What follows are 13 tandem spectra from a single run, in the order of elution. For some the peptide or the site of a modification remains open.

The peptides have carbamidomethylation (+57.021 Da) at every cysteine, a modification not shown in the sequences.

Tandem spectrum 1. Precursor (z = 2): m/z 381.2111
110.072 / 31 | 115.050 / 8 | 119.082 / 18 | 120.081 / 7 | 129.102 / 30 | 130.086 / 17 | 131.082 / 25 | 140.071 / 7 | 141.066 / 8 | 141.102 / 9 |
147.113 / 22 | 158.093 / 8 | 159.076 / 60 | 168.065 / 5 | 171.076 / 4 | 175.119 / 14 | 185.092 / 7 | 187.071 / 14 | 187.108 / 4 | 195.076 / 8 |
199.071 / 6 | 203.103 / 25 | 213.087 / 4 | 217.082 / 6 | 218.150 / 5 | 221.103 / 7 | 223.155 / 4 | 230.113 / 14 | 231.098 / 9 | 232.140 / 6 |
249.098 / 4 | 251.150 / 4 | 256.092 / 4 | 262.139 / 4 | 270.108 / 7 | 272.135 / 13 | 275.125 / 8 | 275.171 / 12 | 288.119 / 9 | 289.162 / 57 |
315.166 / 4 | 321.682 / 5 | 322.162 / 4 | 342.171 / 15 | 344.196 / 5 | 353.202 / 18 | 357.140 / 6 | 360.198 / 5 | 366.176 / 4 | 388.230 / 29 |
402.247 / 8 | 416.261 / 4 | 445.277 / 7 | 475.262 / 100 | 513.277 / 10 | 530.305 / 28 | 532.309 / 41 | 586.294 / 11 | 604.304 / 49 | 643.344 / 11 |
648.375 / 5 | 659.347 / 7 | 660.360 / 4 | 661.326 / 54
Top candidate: TQSGLGAK
P(correct): 99%
Assignments: 129.10 is y1-H2O, 130.09 is y1-NH3, 147.11 is y1, 213.09 is b2-NH3, 218.15 is y2, 230.11 is b2, 275.17 is y3, 321.68 is y7-H2O++, 357.14 is b4-NH3, 445.28 is y5, 532.31 is y6, 643.34 is y7-NH3
Looks chimeric with: TGESVGGR/2 at m/z 381.69, with 159.08 is b2, 175.12 is y1, 232.14 is y2, 288.12 is b3, 289.16 is y3, 388.23 is y4, 475.26 is y5, 604.30 is y6, 661.33 is y7

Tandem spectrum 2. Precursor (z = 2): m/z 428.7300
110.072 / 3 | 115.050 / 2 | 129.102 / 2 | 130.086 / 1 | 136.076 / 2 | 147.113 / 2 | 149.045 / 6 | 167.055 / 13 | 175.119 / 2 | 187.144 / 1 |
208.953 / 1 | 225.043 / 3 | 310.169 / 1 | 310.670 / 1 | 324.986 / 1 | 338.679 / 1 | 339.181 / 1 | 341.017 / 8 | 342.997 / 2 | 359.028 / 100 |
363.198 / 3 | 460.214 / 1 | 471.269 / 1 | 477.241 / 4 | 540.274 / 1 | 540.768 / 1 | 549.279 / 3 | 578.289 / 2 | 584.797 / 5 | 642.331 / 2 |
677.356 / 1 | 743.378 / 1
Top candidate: HGSVDTLK
P(correct): 60%
Assignments: 110.07 is imm(H), 129.10 is y1-H2O, 130.09 is y1-NH3, 147.11 is y1

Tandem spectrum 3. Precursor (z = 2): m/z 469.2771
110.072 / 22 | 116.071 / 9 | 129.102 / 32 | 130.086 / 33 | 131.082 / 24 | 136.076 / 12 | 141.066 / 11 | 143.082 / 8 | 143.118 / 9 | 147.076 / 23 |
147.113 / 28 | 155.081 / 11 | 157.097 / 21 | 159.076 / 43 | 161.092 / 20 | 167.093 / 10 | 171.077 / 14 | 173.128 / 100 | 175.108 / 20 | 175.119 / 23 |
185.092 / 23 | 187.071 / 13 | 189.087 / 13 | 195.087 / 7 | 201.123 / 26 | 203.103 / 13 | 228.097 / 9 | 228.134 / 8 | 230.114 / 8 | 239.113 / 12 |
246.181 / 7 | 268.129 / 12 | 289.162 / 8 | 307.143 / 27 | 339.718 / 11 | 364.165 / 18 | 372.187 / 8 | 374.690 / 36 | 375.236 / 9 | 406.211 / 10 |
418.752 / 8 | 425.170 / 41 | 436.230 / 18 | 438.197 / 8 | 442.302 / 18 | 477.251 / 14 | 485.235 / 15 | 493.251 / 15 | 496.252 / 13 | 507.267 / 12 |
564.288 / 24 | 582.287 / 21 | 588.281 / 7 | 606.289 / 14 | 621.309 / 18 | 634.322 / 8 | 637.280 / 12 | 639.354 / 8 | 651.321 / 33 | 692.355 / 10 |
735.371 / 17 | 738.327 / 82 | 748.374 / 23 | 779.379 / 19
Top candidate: TSAHVPVVK
P(correct): 99%
Assignments: 110.07 is imm(H), 129.10 is y1-H2O, 130.09 is y1-NH3, 147.11 is y1, 161.09 is a2, 171.08 is b2-H2O, 189.09 is b2, 246.18 is y2, 339.72 is y6++, 375.24 is y7++, 418.75 is y8++, 442.30 is y4, 496.25 is b5

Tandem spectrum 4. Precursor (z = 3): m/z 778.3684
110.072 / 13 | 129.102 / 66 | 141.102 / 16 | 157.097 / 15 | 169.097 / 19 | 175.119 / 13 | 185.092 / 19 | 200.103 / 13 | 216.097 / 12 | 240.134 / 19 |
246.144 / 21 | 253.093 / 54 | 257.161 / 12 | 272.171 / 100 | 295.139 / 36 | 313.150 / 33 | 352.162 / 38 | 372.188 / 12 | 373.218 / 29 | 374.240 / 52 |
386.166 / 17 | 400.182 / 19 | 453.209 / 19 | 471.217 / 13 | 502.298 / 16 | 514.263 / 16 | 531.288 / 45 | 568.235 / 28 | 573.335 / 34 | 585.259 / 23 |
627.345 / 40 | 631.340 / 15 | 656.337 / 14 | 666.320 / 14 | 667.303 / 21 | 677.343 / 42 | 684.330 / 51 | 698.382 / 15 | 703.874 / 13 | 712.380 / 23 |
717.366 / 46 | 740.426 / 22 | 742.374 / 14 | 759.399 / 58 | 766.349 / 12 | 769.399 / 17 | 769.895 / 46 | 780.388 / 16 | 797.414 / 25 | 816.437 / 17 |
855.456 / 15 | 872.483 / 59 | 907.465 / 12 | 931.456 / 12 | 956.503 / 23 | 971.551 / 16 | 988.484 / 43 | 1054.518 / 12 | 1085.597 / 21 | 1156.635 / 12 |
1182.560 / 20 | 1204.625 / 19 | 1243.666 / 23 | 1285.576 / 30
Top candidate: APANQSGGTFDGK(+114.04)GDVWGTPTR
P(correct): 90%
Assignments: 141.10 is a2, 169.10 is b2, 175.12 is y1, 240.13 is b3, 373.22 is y3, 514.26 is y5-NH3, 531.29 is y5, 717.37 is y6, 766.35 is b9-H2O, 816.44 is y7, 931.46 is y8, 988.48 is y9

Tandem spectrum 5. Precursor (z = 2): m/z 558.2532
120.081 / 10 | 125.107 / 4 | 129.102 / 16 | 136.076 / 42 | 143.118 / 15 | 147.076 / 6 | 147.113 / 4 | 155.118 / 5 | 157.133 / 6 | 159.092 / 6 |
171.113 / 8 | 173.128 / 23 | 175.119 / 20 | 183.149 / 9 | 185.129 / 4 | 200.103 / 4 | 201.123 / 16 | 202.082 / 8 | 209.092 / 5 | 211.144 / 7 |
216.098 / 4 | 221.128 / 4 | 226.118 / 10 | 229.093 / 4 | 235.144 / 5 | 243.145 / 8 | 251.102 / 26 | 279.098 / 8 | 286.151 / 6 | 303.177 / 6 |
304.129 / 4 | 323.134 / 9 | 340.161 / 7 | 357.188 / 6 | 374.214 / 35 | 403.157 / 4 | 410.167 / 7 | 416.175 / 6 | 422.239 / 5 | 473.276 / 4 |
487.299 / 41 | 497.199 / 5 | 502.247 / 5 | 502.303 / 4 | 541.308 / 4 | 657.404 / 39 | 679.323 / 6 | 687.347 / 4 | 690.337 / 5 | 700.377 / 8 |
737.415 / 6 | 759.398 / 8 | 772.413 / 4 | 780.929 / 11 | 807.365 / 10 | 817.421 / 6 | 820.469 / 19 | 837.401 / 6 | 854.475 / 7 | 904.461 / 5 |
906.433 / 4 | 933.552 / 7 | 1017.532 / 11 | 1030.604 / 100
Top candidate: DYFMHFQK
P(correct): 95%
Assignments: 120.08 is imm(F), 129.10 is y1-H2O, 136.08 is imm(Y), 147.11 is y1, 251.10 is a2, 279.10 is b2, 422.24 is y3, 690.34 is y5, 837.40 is y6
Looks chimeric with: LSSNNKPLYVALAQR/3 at m/z 558.65, with 175.12 is y1, 201.12 is b2, 303.18 is y2, 374.21 is y3, 487.30 is y4, 657.40 is y6, 820.47 is y7, 854.48 is b8, 933.55 is y8, 1017.53 is b9, 1030.60 is y9

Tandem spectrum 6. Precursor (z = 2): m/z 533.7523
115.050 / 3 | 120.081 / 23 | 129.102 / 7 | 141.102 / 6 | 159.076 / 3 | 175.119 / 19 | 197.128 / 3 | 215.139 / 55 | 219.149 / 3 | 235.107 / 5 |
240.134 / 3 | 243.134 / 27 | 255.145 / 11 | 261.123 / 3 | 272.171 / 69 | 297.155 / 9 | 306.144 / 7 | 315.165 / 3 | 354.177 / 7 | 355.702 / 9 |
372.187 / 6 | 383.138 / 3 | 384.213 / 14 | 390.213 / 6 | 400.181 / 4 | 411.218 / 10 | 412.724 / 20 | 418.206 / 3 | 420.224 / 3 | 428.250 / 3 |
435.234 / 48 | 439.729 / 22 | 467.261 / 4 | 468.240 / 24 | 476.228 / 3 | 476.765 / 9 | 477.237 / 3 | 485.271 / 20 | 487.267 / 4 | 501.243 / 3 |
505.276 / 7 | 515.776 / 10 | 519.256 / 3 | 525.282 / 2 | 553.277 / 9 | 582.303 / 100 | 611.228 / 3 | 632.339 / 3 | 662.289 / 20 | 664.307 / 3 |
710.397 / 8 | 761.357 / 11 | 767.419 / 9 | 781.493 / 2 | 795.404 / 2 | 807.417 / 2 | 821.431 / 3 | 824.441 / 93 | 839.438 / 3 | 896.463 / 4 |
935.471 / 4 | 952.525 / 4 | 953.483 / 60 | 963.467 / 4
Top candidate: TGFVGEWDR
P(correct): 90%
Assignments: 120.08 is imm(F), 159.08 is b2, 175.12 is y1, 306.14 is b3, 476.23 is y3, 662.29 is y5, 761.36 is y6

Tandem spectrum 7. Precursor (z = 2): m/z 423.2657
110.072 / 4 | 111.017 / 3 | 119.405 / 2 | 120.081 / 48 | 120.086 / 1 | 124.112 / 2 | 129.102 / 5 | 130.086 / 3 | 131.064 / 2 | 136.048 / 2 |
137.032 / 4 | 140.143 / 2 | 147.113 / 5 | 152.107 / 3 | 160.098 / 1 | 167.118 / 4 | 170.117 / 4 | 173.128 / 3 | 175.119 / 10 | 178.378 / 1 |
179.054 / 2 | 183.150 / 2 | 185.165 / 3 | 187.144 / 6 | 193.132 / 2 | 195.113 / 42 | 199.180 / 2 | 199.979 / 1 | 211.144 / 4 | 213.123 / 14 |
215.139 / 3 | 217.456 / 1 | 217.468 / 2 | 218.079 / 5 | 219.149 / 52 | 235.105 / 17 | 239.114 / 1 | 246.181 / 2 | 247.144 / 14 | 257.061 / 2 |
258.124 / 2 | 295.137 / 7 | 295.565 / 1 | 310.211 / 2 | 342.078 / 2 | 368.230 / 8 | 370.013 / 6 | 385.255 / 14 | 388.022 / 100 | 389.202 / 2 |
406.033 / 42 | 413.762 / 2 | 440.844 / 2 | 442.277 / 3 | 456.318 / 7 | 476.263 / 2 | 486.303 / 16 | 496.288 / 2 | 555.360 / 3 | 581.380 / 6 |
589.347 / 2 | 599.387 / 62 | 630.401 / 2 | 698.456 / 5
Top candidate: FVLTPIR
P(correct): 99%
Assignments: 120.08 is imm(F), 175.12 is y1, 183.15 is int. PI-CO, 187.14 is int. LT-CO, 211.14 is int. PI, 215.14 is int. LT, 219.15 is a2, 247.14 is b2, 368.23 is y3-NH3, 385.26 is y3, 486.30 is y4, 581.38 is y5-H2O, 599.39 is y5, 698.46 is y6

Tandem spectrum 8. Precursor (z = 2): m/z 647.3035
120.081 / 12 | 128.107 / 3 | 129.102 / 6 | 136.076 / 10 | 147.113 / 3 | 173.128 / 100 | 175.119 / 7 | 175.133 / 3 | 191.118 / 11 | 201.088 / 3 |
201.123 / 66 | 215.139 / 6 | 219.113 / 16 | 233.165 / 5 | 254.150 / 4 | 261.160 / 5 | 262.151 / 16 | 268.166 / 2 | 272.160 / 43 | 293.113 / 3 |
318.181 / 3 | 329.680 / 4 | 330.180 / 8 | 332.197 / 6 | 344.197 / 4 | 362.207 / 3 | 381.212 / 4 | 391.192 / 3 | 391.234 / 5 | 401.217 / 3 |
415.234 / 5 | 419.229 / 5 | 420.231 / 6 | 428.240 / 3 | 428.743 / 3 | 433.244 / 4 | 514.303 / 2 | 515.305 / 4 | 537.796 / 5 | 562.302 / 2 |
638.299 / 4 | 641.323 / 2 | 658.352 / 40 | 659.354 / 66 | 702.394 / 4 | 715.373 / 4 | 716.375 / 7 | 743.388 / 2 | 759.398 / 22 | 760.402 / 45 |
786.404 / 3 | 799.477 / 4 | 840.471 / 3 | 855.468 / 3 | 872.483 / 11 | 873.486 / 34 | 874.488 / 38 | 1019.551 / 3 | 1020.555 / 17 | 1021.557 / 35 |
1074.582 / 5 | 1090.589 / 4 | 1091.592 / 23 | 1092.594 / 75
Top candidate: QSYEYEISFK
P(correct): 90%
Assignments: 120.08 is imm(F), 129.10 is y1-H2O, 136.08 is imm(Y), 147.11 is y1, 381.21 is y3, 638.30 is prec-H2O++, 786.40 is y6
Looks chimeric with: TVAFLTPAVESR/2 at m/z 645.86, with 175.12 is y1, 201.12 is b2, 262.15 is y2, 272.16 is b3, 391.19 is y3, 419.23 is b4, 658.35 is y6, 759.40 is y7, 872.48 is y8, 1019.55 is y9, 1090.59 is y10

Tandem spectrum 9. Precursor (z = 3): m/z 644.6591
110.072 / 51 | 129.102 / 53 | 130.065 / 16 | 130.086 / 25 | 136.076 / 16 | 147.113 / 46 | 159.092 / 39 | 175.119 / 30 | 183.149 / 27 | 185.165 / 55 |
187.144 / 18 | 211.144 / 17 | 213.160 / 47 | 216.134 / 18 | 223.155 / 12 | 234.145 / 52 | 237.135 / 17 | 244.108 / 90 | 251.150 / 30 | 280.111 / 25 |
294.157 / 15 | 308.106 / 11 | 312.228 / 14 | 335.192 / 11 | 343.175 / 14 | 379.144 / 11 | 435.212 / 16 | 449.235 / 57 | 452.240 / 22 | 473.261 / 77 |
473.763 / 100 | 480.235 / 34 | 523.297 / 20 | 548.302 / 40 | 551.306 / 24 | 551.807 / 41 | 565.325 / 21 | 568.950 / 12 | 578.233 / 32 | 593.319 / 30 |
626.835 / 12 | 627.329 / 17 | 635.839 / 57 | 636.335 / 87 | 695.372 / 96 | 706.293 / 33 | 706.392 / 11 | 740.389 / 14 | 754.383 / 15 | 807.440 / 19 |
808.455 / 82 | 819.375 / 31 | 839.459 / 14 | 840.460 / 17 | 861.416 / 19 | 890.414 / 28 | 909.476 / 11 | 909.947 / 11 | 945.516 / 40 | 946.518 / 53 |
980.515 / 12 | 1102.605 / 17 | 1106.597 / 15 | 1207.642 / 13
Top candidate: IPPYSLEK(+114.04)ALQNCER
P(correct): 90%
Assignments: 136.08 is imm(Y), 175.12 is y1, 183.15 is a2, 211.14 is b2, 578.23 is y4, 706.29 is y5, 819.38 is y6, 861.42 is y13++, 890.41 is y7, 909.95 is y14++
Looks chimeric with: WGVHLFVGGTSK/2 at m/z 644.35, with 147.11 is y1, 234.15 is y2, 244.11 is b2, 335.19 is y3, 343.18 is b3, 449.24 is y5, 480.24 is b4, 548.30 is y6, 593.32 is b5, 695.37 is y7, 740.39 is b6, 808.46 is y8, 839.46 is b7, 945.52 is y9

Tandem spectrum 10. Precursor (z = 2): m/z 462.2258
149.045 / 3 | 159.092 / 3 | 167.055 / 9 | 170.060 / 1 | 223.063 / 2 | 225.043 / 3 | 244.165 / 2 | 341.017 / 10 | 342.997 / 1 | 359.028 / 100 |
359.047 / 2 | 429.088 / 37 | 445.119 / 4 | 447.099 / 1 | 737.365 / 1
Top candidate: WSFQMPK
P(correct): 90%
Assignments: 159.09 is imm(W), 244.17 is y2, 737.37 is y6

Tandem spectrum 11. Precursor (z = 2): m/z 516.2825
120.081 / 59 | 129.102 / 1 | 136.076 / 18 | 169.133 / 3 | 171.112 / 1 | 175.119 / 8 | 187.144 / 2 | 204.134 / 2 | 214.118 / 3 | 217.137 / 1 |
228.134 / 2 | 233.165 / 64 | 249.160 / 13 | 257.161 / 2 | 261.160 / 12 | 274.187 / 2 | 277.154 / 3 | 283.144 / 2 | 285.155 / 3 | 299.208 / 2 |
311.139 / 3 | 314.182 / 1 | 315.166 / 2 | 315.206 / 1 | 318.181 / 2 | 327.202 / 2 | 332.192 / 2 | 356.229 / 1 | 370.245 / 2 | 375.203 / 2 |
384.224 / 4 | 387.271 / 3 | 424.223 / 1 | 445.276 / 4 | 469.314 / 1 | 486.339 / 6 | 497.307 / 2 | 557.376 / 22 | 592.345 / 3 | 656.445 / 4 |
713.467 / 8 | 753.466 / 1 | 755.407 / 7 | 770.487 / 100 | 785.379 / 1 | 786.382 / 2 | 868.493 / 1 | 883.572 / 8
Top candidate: YLYFLQGK
P(correct): 99%
Assignments: 120.08 is imm(F), 129.10 is y1-H2O, 136.08 is imm(Y), 204.13 is y2, 249.16 is a2, 277.15 is b2, 314.18 is y3-H2O, 315.17 is y3-NH3, 332.19 is y3, 424.22 is int. LYF, 445.28 is y4, 592.35 is y5, 755.41 is y6, 868.49 is y7
Looks chimeric with: FLGGVAVIVR/2 at m/z 515.82, with 175.12 is y1, 261.16 is b2, 274.19 is y2, 318.18 is b3, 375.20 is b4, 387.27 is y3, 486.34 is y4, 557.38 is y5, 656.45 is y6, 713.47 is y7, 770.49 is y8, 883.57 is y9

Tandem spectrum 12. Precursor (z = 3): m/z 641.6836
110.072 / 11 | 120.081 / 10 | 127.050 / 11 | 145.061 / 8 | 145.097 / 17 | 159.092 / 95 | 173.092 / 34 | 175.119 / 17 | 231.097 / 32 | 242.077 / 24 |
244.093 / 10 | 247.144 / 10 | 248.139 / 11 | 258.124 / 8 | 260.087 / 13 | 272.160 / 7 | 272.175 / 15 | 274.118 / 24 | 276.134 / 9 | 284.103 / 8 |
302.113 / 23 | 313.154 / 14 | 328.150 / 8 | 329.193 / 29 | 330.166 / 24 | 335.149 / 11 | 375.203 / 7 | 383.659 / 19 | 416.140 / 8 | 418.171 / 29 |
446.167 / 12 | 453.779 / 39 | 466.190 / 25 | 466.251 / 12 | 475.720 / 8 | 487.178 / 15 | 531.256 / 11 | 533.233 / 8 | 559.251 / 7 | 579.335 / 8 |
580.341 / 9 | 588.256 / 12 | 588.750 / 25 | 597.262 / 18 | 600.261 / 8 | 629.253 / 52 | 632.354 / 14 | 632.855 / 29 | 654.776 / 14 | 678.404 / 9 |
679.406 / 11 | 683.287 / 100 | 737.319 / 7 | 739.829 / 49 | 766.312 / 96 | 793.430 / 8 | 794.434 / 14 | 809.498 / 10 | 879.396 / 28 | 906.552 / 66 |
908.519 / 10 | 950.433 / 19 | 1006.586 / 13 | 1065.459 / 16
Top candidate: TAVTGVEDMLPPLQKPAR
P(correct): 90%
Assignments: 145.10 is a2, 173.09 is b2, 175.12 is y1, 272.16 is b3, 453.78 is y8++, 809.50 is y7, 906.55 is y8
Looks chimeric with: GSDWLGDQDAIHYMCR/3 at m/z 641.94, with 145.06 is b2, 260.09 is b3, 335.15 is y2, 446.17 is b4, 466.19 is y3, 559.25 is b5, 629.25 is y4, 766.31 is y5, 879.40 is y6, 950.43 is y7, 1065.46 is y8

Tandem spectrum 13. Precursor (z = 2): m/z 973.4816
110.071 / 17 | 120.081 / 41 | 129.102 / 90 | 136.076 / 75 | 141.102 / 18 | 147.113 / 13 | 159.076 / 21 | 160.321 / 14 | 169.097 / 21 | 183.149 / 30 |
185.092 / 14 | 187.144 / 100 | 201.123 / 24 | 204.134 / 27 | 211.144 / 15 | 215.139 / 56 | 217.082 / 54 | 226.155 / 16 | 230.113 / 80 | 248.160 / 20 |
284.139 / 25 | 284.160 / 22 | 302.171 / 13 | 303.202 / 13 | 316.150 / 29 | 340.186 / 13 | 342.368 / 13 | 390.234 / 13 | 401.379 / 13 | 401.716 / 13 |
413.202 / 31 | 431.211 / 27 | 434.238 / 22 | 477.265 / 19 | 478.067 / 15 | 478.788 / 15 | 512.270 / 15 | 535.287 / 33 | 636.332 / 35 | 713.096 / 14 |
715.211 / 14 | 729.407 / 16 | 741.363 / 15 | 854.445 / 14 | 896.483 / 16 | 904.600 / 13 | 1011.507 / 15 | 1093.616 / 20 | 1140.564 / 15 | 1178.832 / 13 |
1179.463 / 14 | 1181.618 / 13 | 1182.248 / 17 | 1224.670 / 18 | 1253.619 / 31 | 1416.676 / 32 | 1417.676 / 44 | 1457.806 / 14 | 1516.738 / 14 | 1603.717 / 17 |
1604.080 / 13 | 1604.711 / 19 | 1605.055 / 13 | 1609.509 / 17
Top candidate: TLSEVYNQDFLTTWTK
P(correct): 99%
Assignments: 120.08 is imm(F), 129.10 is y1-H2O, 136.08 is imm(Y), 147.11 is y1, 187.14 is a2, 215.14 is b2, 248.16 is y2, 284.16 is b3-H2O, 302.17 is b3, 316.15 is int. SEV, 413.20 is b4-H2O, 431.21 is b4, 434.24 is y3, 512.27 is b5-H2O, 535.29 is y4, 636.33 is y5, 896.48 is y7, 1011.51 is y8, 1253.62 is y10, 1416.68 is y11, 1417.68 is y11 iso1

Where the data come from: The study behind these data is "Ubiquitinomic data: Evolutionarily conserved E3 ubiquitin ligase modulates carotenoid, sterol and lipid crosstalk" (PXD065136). The specimen is from Phaffia rhodozyma. The study asks how the E3 ubiquitin ligase PTR1 regulates carotenoid, sterol and lipid metabolism in the astaxanthin-producing yeast Xanthophyllomyces dendrorhous. Ubiquitinated peptides from wild-type strain CBS 6938 cells were compared with those from a PTR1-disrupted mutant. Recorded for this sample: strain: CBS 6938; material: cells; time: 12 h culture; extract: K-ε-GG ubiquitin remnant peptide enrichment. Protein cleavage by trypsin. The spectra come from Q Exactive HF-X, and fragmentation was by HCD.